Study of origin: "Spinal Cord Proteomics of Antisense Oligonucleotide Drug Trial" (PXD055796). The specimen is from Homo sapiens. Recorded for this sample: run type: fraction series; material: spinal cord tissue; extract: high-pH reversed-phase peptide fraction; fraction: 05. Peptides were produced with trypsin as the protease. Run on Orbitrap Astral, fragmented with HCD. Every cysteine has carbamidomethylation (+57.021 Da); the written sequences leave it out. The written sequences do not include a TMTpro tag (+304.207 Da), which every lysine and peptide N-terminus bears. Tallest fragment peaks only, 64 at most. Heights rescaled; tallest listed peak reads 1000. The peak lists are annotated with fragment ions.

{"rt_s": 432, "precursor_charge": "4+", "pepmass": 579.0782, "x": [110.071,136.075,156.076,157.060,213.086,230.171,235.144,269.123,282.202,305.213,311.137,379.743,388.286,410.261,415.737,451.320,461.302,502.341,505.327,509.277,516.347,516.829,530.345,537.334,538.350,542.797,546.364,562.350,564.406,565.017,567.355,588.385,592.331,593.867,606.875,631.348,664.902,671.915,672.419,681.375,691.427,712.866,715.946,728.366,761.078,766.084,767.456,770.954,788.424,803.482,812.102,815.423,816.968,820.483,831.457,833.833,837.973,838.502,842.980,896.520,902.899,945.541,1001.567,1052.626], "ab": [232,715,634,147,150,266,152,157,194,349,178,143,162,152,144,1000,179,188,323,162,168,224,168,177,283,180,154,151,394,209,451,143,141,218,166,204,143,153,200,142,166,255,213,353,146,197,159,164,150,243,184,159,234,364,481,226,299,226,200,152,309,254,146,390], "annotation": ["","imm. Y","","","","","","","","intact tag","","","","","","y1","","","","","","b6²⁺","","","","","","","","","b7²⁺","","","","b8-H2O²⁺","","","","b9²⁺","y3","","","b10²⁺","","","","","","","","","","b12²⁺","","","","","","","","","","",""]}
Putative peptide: LVVRPYTPISSDDDK
Reliability: tentative, 50%